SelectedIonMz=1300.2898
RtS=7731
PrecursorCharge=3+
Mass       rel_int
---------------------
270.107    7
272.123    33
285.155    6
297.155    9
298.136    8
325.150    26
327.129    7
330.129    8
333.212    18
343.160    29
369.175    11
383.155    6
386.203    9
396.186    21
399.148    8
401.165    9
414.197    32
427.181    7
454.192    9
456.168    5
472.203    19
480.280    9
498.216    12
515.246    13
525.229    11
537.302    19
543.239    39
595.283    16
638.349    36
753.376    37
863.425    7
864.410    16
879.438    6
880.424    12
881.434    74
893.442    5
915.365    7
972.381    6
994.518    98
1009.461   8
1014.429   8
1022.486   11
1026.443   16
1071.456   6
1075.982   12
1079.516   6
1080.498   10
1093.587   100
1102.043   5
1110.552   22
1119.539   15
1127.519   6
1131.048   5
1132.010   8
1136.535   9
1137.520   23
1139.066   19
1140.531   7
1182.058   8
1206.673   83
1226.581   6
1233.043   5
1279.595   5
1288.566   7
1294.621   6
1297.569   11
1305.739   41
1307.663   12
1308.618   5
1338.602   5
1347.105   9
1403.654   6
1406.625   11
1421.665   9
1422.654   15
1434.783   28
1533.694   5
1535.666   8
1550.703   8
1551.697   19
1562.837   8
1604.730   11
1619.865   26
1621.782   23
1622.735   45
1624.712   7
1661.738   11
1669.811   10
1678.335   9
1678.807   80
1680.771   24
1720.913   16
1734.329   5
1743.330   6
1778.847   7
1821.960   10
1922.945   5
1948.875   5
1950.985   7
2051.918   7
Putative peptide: EAAAAEPPREN[+0.9840]GLDEAGPGDETTGQEVIVIQDTGFSVK - probable, 95%
Mods: deamidation on N11; Monoisotopic mass: 3897.8392 Da; Error: +2.1 ppm; Taxon: Homo sapiens; Observed mass: 3897.848 Da; Stretches of unproven order: E1-A3, P7-R9, G12-D14, P18-D20, S36-K38
Annotation: internal PGD (270.11), b3 (272.12), internal AAAA (285.16), internal AEP (298.14), b4-H2O (325.15), internal GPGD (327.13), y3 (333.21), b4 (343.16), internal AAEP (369.18), a5 (386.20), b5-H2O (396.19), internal PGDE (399.15), internal N[+0.9840]GLD (401.17), b5 (414.20), y4 (480.28), a6 (515.25), b6-H2O (525.23), y5 (537.30), b6 (543.24), internal PPREN[+0.9840] (595.28), y6 (638.35), y7 (753.38), y8-H2O (863.43), y8-NH3 (864.41), y8 (881.43), b9 (893.44), y9 (994.52), b10 (1022.49), y10 (1093.59), y21-NH3^2 (1102.04), y21^2 (1110.55), b11 (1137.52), y22^2 (1139.07), y11 (1206.67), b25^2 (1233.04), b26-H2O^2 (1288.57), prec-NH3^3 (1294.62), b26^2 (1297.57), y12 (1305.74), b27^2 (1347.11), b14 (1422.65), y13 (1434.78), b15-H2O (1533.69), b15 (1551.70), y14 (1562.84), b16-H2O (1604.73), y15 (1619.87), y31-NH3^2 (1621.78), b16 (1622.74), b17-H2O (1661.74), y32-H2O^2 (1669.81), y32^2 (1678.81), y16 (1720.91), y33-H2O^2 (1734.33), y33^2 (1743.33), y34^2 (1778.85), y17 (1821.96), y18 (1950.99)

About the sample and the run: Species listed for the study: Homo sapiens and Mus musculus. The proteins underwent trypsin digestion. For these measurements the instrument was Q Exactive.